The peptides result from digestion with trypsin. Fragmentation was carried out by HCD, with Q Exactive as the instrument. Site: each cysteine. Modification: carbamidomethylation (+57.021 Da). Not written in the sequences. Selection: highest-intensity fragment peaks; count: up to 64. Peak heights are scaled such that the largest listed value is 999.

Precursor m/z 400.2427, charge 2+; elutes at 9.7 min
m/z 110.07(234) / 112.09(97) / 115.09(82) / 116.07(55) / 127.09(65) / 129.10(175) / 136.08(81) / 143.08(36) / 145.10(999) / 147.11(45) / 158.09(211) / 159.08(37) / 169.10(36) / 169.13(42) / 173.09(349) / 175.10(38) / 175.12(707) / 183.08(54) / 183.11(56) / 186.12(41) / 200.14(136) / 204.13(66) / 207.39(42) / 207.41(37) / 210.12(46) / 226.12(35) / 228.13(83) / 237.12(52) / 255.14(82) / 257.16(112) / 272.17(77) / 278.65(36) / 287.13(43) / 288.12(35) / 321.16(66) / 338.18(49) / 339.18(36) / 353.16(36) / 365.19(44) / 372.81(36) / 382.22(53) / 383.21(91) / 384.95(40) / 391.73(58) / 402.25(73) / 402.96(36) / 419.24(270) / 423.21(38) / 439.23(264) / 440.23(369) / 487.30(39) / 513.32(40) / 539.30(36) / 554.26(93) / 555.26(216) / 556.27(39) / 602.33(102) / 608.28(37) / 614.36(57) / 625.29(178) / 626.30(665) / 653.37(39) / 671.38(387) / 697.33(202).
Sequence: KGTQLPR (highly likely)
Modified residues: none
Chemical formula: C34H62N12O10
Monoisotopic mass: 798.4712 Da
Precursor mass error: -0.4 ppm
Matched intensity: 25%
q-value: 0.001
Order not fixed by the main ion series: Q4-L5
Peak labels:
- 112.09: immonium R-NH3
- 158.09: y1-NH3
- 169.10: b2-NH3
- 175.12: y1
- 186.12: b2
- 255.14: y2-NH3
- 257.16: y4 2+
- 272.17: y2
- 287.13: internal GTQ
- 391.73: parent-NH3 2+
- 513.32: y4
- 614.36: y5
- 653.37: y6-H2O
- 671.38: y6